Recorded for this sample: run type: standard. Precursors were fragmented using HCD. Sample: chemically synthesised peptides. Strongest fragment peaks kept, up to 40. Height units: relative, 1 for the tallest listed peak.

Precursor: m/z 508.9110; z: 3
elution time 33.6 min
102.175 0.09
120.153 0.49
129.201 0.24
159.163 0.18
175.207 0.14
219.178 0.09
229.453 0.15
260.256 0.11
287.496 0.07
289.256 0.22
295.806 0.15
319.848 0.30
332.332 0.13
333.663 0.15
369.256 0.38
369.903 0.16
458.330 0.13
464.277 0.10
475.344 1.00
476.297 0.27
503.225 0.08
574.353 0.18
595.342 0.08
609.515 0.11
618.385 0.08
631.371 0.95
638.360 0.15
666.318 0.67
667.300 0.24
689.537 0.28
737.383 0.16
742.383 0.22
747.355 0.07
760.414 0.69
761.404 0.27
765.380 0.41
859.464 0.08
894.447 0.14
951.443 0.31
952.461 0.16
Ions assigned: 747.355 b6-18, 667.300 b11-17^2
Ranked matches: {"FC[+57.0215]RMAVEGVWNR": "possible, 60%"}
Precursor neutral mass: 1523.711 Da